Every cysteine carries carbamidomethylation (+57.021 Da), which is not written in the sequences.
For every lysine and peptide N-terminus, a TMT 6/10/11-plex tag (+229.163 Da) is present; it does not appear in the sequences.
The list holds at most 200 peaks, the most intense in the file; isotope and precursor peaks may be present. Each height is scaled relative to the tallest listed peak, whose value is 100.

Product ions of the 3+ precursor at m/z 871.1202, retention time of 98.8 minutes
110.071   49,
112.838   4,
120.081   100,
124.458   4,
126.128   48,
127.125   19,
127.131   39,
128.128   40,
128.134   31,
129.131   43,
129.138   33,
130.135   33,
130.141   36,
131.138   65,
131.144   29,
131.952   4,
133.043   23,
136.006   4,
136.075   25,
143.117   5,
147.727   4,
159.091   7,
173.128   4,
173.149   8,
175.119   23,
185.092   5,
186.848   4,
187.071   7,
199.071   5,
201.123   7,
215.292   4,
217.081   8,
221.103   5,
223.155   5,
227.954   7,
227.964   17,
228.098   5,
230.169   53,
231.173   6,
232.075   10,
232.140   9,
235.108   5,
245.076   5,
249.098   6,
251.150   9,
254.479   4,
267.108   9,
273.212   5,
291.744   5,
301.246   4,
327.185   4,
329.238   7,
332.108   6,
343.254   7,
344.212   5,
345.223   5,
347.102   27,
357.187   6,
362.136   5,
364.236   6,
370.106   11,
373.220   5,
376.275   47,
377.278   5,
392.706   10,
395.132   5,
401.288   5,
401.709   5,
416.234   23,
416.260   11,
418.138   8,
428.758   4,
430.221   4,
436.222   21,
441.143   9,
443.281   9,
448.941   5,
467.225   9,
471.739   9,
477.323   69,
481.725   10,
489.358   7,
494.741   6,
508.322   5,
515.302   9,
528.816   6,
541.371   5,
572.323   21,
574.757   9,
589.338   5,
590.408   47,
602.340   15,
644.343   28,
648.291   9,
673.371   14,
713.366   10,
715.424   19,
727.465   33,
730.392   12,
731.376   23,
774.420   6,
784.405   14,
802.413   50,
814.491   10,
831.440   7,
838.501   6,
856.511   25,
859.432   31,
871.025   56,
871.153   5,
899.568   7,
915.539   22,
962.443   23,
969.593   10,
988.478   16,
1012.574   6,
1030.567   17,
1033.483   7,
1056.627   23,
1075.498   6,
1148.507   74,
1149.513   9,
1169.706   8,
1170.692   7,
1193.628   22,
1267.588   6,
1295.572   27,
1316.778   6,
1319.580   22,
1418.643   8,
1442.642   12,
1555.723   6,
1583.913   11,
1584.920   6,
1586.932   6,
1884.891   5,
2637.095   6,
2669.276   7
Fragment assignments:
ion	m/z
y1 +K	376.275
y2 +T	477.323
y3 +L	590.408
y4 +H	727.465
y4++	364.236
y5 +E	856.511
y5++	428.758
y6 +L	969.593
y7 +S	1056.627
y7++	528.816
y8 +L	1169.706
y9 +F	1316.778
b2 +AD	416.234
b3 +V	515.302
b4 +E	644.343
b5 +S	731.376
b6 +A	802.413
b7 +C	962.443
b8 +A	1033.483
b9 +D	1148.507
b10 +F	1295.572
b11 +F	1442.642
b12 +L	1555.723
b15 +SLE	1884.891
y5-H2O	838.501
b5-H2O	713.366
b6-H2O	784.405
a1	273.212
a6	774.420
a10	1267.588
int. LS-CO	173.128
int. AD	187.071
int. ES-H2O	199.071
int. LS	201.123
int. ES	217.081
int. HL-CO	223.155
int. AC	232.075
int. EH-H2O	249.098
int. HL	251.150
int. EH	267.108
int. CAD	347.102
int. ACAD	418.138
int. SLEH	467.225
imm(H)	110.071
imm(F)	120.081
imm(C(cam))	133.043
cleaved tag	230.169
tag reporter	126.128
tag reporter	127.125
tag reporter	127.131
tag reporter	128.128
tag reporter	128.134
tag reporter	129.131
tag reporter	129.138
tag reporter	130.135
tag reporter	130.141
tag reporter	131.138
tag reporter	131.144
cleaved tag M+1	231.173
y1 M+1	377.278
b9 M+1	1149.513
Candidates:
* ADVESACADFFLSLEHLTK | 99%
Modifications: only the fixed ones | Mass error: -0.7 ppm | Protein's organism: Drosophila melanogaster

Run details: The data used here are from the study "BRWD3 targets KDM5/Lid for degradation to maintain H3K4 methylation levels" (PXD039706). The sample was obtained from Drosophila melanogaster. Proteins were proteolysed with trypsin. Spectra from Orbitrap Fusion, fragmentation method HCD.